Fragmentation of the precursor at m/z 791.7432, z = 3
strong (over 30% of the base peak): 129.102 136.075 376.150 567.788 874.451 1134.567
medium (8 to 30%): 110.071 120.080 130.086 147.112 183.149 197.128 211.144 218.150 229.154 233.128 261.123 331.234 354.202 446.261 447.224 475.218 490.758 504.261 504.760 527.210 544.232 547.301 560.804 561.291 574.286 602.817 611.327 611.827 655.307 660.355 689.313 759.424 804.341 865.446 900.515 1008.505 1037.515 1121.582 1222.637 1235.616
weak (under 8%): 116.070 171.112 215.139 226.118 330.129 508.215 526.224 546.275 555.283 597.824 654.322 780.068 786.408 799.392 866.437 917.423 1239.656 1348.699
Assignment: QGDKDKPLE[Methyl]LTPYDVVDDIAK
Match confidence: fairly confident
Modified residues: methylation on E9
Molecular formula: C105H169N25O37
Cleavages seen: 13 of 20
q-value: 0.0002
Measured neutral mass: 2372.208 Da
Stretches of unproven order: Q1-D5, K6-E9
Explained peaks: {"129.102": "y1-H2O", "130.086": "y1-NH3", "136.075": "immonium Y", "147.112": "y1", "183.149": "int. PL-CO", "197.128": "int. LT-H2O", "211.144": "int. PL", "215.139": "int. LT", "218.150": "y2", "233.128": "int. PY-CO", "261.123": "int. PY", "330.129": "int. VDD", "331.234": "y3", "354.202": "int. PLE[Methyl]", "376.150": "int. PYD", "446.261": "y4", "475.218": "int. PYDV", "504.261": "b9-H2O^2", "504.760": "b9-H2O^2 M+1", "526.224": "b5-H2O", "527.210": "b5-NH3", "544.232": "b5", "560.804": "b10-H2O^2", "561.291": "y5", "567.788": "y10^2", "574.286": "int. PYDVV", "611.327": "b11-H2O^2", "611.827": "b11-H2O^2 M+1", "654.322": "b6-H2O", "655.307": "b6-NH3", "660.355": "y6", "689.313": "int. PYDVVD", "759.424": "y7", "799.392": "b14-NH3^2", "865.446": "b8-NH3", "874.451": "y8", "1008.505": "b9-NH3", "1037.515": "y9", "1121.582": "b10-NH3", "1134.567": "y10", "1222.637": "b11-NH3", "1235.616": "y11", "1239.656": "b11", "1348.699": "y12"}

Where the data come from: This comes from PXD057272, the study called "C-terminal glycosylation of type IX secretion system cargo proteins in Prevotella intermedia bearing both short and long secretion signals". Origin (species): Prevotella intermedia ATCC 25611 = DSM 20706. Recorded for this sample: strain: ATCC 25611; medium: brain-heart infusion and tryptic soy broth with hemin, vitamin K and cysteine; time: 24 h growth. Proteins were digested with trypsin. Which instrument? Orbitrap Fusion Lumos.